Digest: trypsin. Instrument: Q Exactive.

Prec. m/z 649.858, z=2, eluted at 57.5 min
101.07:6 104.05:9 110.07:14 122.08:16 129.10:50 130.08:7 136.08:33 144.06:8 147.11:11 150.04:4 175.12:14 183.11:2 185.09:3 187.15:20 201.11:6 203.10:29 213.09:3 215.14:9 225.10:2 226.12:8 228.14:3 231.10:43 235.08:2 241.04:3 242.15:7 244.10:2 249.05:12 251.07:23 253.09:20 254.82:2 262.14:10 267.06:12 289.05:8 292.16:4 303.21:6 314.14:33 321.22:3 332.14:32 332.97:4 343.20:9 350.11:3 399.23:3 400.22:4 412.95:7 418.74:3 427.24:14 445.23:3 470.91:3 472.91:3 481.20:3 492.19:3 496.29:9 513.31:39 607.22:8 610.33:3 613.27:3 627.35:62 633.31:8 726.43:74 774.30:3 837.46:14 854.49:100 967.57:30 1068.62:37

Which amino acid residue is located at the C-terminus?
Arginine (R)

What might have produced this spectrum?
TETIQVNPQIR, 99%

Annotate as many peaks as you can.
{"y1": 175.12, "y4": 513.31, "y5": 627.35, "y6": 726.43, "y7": 854.49, "y8": 967.57, "y9": 1068.62, "b2": 231.10, "b3": 332.14, "b4": 445.23, "y4-NH3": 496.29, "y5-NH3": 610.33, "y7-NH3": 837.46, "b2-H2O": 213.09, "b3-H2O": 314.14, "a2": 203.10, "int TI-CO": 187.15, "int TI": 215.14, "int PQ": 226.12, "int QV": 228.14, "int IQ": 242.15, "int TIQ": 343.20, "imm. Q": 101.07}

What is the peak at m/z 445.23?
At m/z 445.23 the ion is b4, which denotes the first 4 residues (TETI), charge 1+.